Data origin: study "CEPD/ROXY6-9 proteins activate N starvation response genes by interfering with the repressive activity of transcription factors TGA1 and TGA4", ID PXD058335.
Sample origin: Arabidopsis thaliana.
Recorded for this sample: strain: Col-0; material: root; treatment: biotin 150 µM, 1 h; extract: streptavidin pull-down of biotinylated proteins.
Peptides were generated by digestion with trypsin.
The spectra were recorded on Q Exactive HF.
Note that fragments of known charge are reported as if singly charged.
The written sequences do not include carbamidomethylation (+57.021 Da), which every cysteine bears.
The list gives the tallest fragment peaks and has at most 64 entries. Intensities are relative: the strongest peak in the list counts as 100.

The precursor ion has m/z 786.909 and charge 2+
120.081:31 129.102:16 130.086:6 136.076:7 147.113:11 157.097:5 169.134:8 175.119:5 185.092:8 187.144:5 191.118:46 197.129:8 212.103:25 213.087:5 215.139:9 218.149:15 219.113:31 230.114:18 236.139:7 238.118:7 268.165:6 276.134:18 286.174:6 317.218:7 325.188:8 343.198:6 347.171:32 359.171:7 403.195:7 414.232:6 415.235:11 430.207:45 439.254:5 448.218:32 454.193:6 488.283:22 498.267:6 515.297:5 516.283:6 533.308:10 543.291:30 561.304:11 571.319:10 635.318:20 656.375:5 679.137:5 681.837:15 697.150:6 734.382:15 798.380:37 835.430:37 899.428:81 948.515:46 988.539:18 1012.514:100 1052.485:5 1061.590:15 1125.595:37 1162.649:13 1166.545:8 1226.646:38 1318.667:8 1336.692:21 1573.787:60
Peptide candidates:
#1 AFQTLLTYM[+15.9949]GNVAK, 0.99
Formula: C71H113N17O21S
Calculated mass: 1571.8018 Da
Bond coverage: 11 of 13
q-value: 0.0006
Measured neutral mass: 1571.803 Da
Fragment matches: 120.081 -> imm(F), 129.102 -> y1-18, 130.086 -> y1-17, 136.076 -> imm(Y), 147.113 -> y1, 187.144 -> int(TL-28), 191.118 -> a2, 197.129 -> int(TL-18), 212.103 -> int(QT-18), 215.139 -> int(TL), 218.149 -> y2, 219.113 -> b2, 230.114 -> int(QT), 276.134 -> int(FQ), 317.218 -> y3, 325.188 -> int(QTL-18), 343.198 -> int(QTL), 347.171 -> b3, 414.232 -> y4-17, 430.207 -> b4-18, 448.218 -> b4, 488.283 -> y5, 533.308 -> a5, 543.291 -> b5-18, 561.304 -> b5, 571.319 -> y6-64, 635.318 -> y6, 656.375 -> b6-18, 734.382 -> y7-64, 798.380 -> y7, 835.430 -> y8-64, 899.428 -> y8, 948.515 -> y9-64, 1012.514 -> y9, 1125.595 -> y10, 1162.649 -> y11-64, 1226.646 -> y11, 1336.692 -> y12-18